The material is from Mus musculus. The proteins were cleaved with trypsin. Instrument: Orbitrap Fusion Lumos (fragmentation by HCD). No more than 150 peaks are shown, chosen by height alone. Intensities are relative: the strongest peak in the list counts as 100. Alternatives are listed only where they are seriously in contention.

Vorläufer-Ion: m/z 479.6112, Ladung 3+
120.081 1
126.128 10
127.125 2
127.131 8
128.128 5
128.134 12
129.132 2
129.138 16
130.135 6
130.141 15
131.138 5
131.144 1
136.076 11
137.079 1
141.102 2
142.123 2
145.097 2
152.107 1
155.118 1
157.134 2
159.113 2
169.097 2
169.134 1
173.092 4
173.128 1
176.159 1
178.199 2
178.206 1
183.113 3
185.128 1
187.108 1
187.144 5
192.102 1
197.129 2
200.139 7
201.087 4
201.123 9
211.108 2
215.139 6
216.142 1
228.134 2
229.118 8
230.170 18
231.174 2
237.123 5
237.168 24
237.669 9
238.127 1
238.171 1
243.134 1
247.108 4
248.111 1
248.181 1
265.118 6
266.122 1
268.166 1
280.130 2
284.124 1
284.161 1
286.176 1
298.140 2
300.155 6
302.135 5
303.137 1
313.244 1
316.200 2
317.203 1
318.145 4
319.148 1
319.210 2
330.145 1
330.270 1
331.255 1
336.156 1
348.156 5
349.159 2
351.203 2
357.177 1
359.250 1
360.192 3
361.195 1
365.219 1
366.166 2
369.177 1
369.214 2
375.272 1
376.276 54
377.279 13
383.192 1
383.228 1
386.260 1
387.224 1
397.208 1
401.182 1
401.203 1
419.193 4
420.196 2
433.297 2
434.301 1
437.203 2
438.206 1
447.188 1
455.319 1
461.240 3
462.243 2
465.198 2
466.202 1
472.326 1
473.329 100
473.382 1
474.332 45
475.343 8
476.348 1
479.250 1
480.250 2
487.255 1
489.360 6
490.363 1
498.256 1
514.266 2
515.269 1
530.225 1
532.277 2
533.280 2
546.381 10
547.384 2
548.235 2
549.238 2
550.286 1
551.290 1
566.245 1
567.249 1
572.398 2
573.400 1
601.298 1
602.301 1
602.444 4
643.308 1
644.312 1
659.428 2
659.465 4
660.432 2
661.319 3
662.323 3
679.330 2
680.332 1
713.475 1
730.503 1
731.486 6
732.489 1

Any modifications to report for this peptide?
Yes. Modification list: a TMT 6/10/11-plex tag on K11.

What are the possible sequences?
1. LTYTAEVSVPK[+229.1629], 0.99

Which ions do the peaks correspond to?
{"126.128": "reporter ion", "127.125": "reporter ion", "127.131": "reporter ion", "128.128": "reporter ion", "128.134": "reporter ion", "129.132": "reporter ion", "129.138": "reporter ion", "130.135": "reporter ion", "130.141": "reporter ion", "131.138": "reporter ion", "131.144": "reporter ion", "136.076": "imm. Y", "137.079": "imm. Y 13C", "145.097": "int. TA-CO", "159.113": "int. VS-CO", "169.097": "int. VS-H2O", "173.092": "int. TA", "187.108": "int. VS", "187.144": "a2", "197.129": "b2-H2O", "201.087": "int. AE", "201.123": "int. EV-CO", "211.108": "int. EV-H2O", "215.139": "b2", "216.142": "b2 13C", "229.118": "int. EV", "230.170": "tag ion", "231.174": "tag ion 13C", "237.123": "int. TY-CO", "237.168": "y2 2+", "237.669": "y2 2+ 13C", "238.127": "int. TY-CO 13C", "238.171": "y2 2+ 13C2", "247.108": "int. TY-H2O", "248.111": "int. TY-H2O 13C", "265.118": "int. TY", "266.122": "int. TY 13C", "268.166": "int. VSV-H2O", "284.124": "int. TAE-H2O", "284.161": "int. SVP", "286.176": "int. VSV", "300.155": "int. AEV", "302.135": "int. TAE", "303.137": "int. TAE 13C", "318.145": "int. YTA-H2O", "319.148": "int. YTA-H2O 13C", "336.156": "int. YTA", "348.156": "int. TYT-H2O", "349.159": "int. TYT-H2O 13C", "359.250": "y1-NH3", "360.192": "b3-H2O", "361.195": "b3-H2O 13C", "366.166": "int. TYT", "376.276": "y1", "377.279": "y1 13C", "383.228": "int. VSVP", "401.203": "int. TAEV", "437.203": "int. TYTA", "438.206": "int. TYTA 13C", "455.319": "y2-H2O", "461.240": "b4-H2O", "462.243": "b4-H2O 13C", "465.198": "int. YTAE", "466.202": "int. YTAE 13C", "473.329": "y2", "474.332": "y2 13C", "532.277": "b5-H2O", "550.286": "b5", "572.398": "y3", "573.400": "y3 13C", "659.428": "y4", "661.319": "b6-H2O", "679.330": "b6"}

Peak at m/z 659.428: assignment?
The signal at m/z 659.428 is annotated y4: the last 4 residues (SVPK), charge 1+.

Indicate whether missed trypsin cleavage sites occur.
Missed sites: 0.